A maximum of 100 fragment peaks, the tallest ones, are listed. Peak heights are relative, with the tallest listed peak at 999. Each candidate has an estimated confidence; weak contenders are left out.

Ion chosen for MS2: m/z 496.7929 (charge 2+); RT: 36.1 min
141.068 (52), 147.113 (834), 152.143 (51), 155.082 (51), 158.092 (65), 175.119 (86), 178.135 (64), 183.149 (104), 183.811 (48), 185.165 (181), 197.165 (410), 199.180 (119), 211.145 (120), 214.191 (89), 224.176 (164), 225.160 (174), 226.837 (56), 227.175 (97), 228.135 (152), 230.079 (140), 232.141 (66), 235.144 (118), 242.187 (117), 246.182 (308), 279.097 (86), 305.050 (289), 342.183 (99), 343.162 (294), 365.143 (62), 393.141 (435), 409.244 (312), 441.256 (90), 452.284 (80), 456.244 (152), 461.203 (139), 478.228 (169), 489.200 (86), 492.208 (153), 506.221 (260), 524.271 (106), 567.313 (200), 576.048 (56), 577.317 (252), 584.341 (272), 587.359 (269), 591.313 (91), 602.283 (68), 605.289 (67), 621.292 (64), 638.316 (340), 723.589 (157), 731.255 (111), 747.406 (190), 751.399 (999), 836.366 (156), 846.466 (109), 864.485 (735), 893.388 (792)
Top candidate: KLINDYVK
Chance of being right: 0.99
Modified residues: none | Formula: C46H77N11O13 | Monoisotopic mass: 991.5702 Da | Precursor mass error: +1.0 ppm | Protein match: Alpha-1-antichymotrypsin (SERPINA3, P01011) | Residues: 178-185 | Species: Homo sapiens | Residues whose order the peaks leave open: none
Marked peaks: 147.11 y1; 199.18 int LI-28; 214.19 a2; 224.18 b2-18; 225.16 b2-17; 227.18 int LI; 228.14 int IN; 230.08 int ND; 242.19 b2; 246.18 y2; 279.10 int DY; 343.16 int IND; 393.14 int NDY; 409.24 y3; 452.28 b4-17; 456.24 int LIND; 492.21 int NDYV; 524.27 y4; 567.31 b5-17; 584.34 b5; 621.29 y5-17; 638.32 y5; 747.41 b6; 751.40 y6; 846.47 b7; 864.49 y7

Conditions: Organisms in this study: Homo sapiens and Mus musculus. The study develops an improved cisterna magna sampling method that yields larger volumes of blood-free cerebrospinal fluid from individual mice. Mouse CSF from wild-type mice at 3, 6 and 12 months, including repeated sampling of the same mice, was profiled by label-free proteomics and compared with human CSF from subjects without neurological disease. Enzymatic digestion was performed using trypsin. Spectra from Q Exactive, fragmentation method HCD.